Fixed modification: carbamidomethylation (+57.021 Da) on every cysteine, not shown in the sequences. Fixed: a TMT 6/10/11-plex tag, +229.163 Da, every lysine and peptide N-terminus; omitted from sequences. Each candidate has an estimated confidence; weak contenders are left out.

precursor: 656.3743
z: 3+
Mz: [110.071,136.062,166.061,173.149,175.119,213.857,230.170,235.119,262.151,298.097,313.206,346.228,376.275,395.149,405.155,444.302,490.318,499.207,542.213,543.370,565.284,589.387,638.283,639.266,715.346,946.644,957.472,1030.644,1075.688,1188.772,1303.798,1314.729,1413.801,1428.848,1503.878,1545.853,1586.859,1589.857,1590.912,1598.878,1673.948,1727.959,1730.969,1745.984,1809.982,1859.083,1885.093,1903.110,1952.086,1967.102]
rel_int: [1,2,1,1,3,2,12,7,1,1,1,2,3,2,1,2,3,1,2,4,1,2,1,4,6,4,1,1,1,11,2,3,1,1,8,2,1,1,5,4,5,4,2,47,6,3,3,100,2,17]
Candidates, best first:
* M(+15.99)SAEDIEKVNK (prob. 0.90)
Modifications: oxidation on M1
Monoisotopic mass: 1966.1014 Da
Matched intensity: 26%
Residues the ladder does not order: A3-E4
Annotated peaks: y1 +K at 376.28; y2 +N at 490.32; y3 +V at 589.39; y4 +K at 946.64; y5 +E at 1075.69; y6 +I at 1188.77; y7 +D at 1303.80; y9 +AE at 1503.88; y10 +S at 1590.91; b5-CH4SO at 715.35; b7-CH4SO at 957.47; b8-CH4SO at 1314.73; b9-CH4SO at 1413.80; p at 1967.10; whole tag at 230.17

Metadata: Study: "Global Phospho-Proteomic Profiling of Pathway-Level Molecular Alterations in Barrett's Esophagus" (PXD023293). The sample analysed here came from Homo sapiens. Conditions of this sample: material: esophageal biopsy; multiplexed: Barrett's esophagus, paired adjacent normal and non-Barrett's control biopsies. Enzyme: trypsin. Data were collected on Q Exactive HF-X. These are deconvoluted peaks, so an ion of higher charge, the precursor included, can appear at its 1+ m/z.